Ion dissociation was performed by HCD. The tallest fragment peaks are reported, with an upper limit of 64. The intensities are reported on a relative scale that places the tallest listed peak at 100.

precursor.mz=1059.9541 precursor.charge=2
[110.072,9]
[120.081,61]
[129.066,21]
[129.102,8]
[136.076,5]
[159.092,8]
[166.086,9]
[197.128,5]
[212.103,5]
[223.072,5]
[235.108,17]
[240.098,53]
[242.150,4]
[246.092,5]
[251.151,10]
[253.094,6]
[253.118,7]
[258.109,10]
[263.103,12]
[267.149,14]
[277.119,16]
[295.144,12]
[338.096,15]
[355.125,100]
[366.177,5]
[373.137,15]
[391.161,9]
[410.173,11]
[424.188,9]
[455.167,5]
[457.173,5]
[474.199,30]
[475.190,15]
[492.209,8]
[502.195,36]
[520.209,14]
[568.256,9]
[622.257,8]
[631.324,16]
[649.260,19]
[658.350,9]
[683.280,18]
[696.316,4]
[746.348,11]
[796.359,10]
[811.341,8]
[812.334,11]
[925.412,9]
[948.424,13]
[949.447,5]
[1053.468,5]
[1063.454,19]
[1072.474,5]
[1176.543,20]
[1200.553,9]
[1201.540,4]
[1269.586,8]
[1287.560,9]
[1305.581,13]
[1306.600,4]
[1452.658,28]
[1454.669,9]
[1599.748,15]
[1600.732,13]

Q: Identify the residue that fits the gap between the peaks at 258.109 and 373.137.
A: Spacing 115.028 -> aspartate (D), residue mass 115.027.

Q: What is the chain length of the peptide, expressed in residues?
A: 17 residues.

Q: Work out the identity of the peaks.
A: 166.09 = y1 +F | 253.12 = y2 +S | 631.32 = y5 +HLQ | 746.35 = y6 +D | 948.42 = y8 +AM | 1063.45 = y9 +D | 1176.54 = y10 +L | 1305.58 = y11 +E | 1452.66 = y12 +F | 258.11 = b2 +EQ | 373.14 = b3 +D | 520.21 = b4 +F | 235.11 = y2-H2O | 1287.56 = y11-H2O | 240.10 = b2-H2O | 355.13 = b3-H2O | 502.20 = b4-H2O | 649.26 = b5-H2O | 492.21 = a4 | 242.15 = internal LQ | 251.15 = internal HL | 253.09 = internal DH | 263.10 = internal DF | 267.15 = internal FF-CO | 277.12 = internal FE | 295.14 = internal FF | 366.18 = internal DHL | 391.16 = internal QDF | 410.17 = internal DFF | 424.19 = internal FFE | 110.07 = imm. H | 120.08 = imm. F

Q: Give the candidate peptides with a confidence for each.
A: EQDFFFELDAMDHLQSF
Confidence in the match: 90%
Alternatives: n/a